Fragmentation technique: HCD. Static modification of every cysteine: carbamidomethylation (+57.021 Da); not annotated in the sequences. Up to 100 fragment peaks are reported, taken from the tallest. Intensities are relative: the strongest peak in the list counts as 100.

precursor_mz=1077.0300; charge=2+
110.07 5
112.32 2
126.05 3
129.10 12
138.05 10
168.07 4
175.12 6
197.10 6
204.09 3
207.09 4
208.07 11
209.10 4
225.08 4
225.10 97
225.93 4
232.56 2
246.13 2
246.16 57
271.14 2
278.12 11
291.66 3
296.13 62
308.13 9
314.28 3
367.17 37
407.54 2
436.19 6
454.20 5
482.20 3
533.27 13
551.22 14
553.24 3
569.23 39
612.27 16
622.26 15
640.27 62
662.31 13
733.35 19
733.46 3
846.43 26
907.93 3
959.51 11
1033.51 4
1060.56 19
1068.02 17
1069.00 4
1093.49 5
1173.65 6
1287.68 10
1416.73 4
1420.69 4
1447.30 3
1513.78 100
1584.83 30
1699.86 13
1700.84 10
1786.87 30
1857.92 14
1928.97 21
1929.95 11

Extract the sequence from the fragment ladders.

Converting the precursor at m/z 1077.0300 (2+) to neutral mass gives 2152.045 Da.

y ions in order from the C-terminus, measured from water plus a proton (19.018):
y1 175.12: +156.10 = R
y2 246.16: +71.04 = A
y? 533.27: +287.11 = maybe T + W; order not shown
y? 662.31: +129.04 = E
y? 733.35: +71.04 = A
y? 846.43: +113.08 = L/I
y? 959.51: +113.08 = L/I
y? 1060.56: +101.05 = T
y? 1173.65: +113.09 = L/I
y? 1287.68: +114.03 = N
y? 1416.73: +129.05 = E
y? 1513.78: +97.05 = P
y? 1584.83: +71.05 = A
y? 1699.86: +115.03 = D
y? 1857.92: +158.06 = maybe A + S, or G + T; order not shown
y? 1928.97: +71.05 = A
MH+ exceeds the last y ion by 224.08, corresponding to maybe H + S; order not shown

b ladder as read from the N-terminus, with a proton (1.007) as the base:
b2 225.10: +224.09 = maybe H + S; order not shown
b3 296.13: +71.03 = A
b4 367.17: +71.04 = A
b5 454.20: +87.03 = S
b6 569.23: +115.03 = D
b7 640.27: +71.04 = A
b? 1093.49: +453.22 = residues left unassigned
b? 1420.69: +327.20 = residues left unassigned

Together the steps give (224.09 Da)AASDAPENLTLLAE(287.11 Da)AR, with each open stretch written as its mass. Leu and Ile weigh the same, so both are written L.

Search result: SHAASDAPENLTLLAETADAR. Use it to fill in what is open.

SH weighs 224.091, for the gap of 224.09.
TAD weighs 287.112, for the gap of 287.11.
Whole peptide: calculated 2152.040 Da, measured 2152.045.

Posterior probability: 99%
Fragment matches:
y1+ +R	175.12
y2+ +A	246.16
y5+ +TAD	533.27
y6+ +E	662.31
y7+ +A	733.35
y8+ +L	846.43
y9+ +L	959.51
y10+ +T	1060.56
y11+ +L	1173.65
y12+ +N	1287.68
y13+ +E	1416.73
y14+ +P	1513.78
y15+ +A	1584.83
y16+ +D	1699.86
y17+ +S	1786.87
y18+ +A	1857.92
y19+ +A	1928.97
y20++ +H	1033.51
b2+ +SH	225.10
b3+ +A	296.13
b4+ +A	367.17
b5+ +S	454.20
b6+ +D	569.23
b7+ +A	640.27
b11+	1093.49
b14+ +TLL	1420.69
b2-H2O+	207.09
b3-H2O+	278.12
b5-H2O+	436.19
b6-H2O+	551.22
b7-H2O+	622.26
a2+	197.10
a7+	612.27
prec-H2O++	1068.02
int(HA)	209.10
immonium H	110.07